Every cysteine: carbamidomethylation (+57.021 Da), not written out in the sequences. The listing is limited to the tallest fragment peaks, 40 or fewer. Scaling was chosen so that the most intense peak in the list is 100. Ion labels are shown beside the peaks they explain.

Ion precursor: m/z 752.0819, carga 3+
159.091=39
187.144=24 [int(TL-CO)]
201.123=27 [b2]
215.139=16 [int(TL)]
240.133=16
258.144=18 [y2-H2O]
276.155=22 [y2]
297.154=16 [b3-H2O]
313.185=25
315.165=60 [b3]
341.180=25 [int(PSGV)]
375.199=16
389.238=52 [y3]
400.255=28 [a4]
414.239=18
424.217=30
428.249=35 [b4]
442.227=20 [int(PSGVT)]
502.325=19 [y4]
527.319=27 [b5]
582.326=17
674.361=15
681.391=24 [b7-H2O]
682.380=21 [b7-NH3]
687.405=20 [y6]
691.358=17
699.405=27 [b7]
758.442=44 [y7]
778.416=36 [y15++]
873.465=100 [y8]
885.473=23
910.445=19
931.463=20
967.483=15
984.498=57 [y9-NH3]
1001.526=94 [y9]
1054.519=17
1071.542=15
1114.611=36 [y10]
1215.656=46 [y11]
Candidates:
#1 LSNLVTAPSGVTLQDANAILEK (very high)
Calculated monoisotopic mass: 2253.2216 Da; Mass error: +1.0 ppm; Cleavages seen: 14 of 21; From protein: Inosine-5'-monophosphate dehydrogenase (A0A7M7T9R4)

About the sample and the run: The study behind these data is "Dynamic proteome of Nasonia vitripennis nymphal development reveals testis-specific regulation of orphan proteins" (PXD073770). The specimen is from Nasonia vitripennis. Peptides were generated by digestion with trypsin. The instrument was Q Exactive HF.